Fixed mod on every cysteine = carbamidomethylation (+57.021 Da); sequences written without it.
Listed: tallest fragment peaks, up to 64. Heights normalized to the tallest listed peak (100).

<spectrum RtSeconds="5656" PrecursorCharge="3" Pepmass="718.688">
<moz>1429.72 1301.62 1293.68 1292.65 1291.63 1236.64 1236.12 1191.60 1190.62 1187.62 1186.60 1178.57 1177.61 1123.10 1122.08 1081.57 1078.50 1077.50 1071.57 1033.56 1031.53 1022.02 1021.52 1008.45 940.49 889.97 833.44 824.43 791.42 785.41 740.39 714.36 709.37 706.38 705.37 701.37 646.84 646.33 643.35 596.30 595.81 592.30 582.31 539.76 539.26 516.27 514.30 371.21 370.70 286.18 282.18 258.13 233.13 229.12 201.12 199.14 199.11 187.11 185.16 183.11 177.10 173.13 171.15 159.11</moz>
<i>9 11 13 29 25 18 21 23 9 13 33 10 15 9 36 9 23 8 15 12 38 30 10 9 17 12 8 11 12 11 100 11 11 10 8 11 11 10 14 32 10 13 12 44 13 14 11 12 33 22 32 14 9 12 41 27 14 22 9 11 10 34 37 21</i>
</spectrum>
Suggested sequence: SSGPTNGIIEETDIPEELPR [weak, 60%]
Precursor neutral mass: 2153.042 Da
Fragment matches:
370.70: y6^2
514.30: y4
643.35: y5
740.39: y6

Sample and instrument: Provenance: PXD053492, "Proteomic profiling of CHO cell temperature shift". The sample analysed here came from Cricetulus griseus. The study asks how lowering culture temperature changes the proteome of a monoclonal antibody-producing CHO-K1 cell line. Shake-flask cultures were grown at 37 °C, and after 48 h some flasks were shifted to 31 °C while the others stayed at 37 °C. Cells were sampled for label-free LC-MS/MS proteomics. The sample: strain: CHO-K1 (monoclonal antibody producing); material: cells; medium: SFM-II; treatment: 37 °C (no shift). Digested with trypsin. Instrument: Orbitrap Eclipse, HCD.